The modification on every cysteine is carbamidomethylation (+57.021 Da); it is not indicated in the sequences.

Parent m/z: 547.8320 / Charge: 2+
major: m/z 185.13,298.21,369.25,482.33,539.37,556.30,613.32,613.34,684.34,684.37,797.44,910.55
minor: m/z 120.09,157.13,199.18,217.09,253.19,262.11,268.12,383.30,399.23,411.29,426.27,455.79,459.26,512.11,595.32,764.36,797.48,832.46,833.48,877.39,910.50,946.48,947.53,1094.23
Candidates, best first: {"AILIAGPPGTGK": "99%"}
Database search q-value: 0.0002
Protein: RuvB-like helicase (D915_003946, A0A4E0RVL2)
Peaks accounted for: 157.13 -> a2, 185.13 -> b2, 298.21 -> b3, 383.30 -> a4, 399.23 -> y9^2+, 411.29 -> b4, 459.26 -> y5, 482.33 -> b5, 556.30 -> y6, 595.32 -> y7-18, 613.34 -> y7, 684.37 -> y8, 797.44 -> y9, 910.55 -> y10

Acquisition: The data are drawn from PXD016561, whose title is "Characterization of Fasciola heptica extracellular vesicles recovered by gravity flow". organism=Fasciola hepatica. Recorded for this sample: material: extracellular vesicles from excretory-secretory products; time: adult stage, 5 h culture; extract: gravity flow dialysis isolation. The proteins had been digested by trypsin.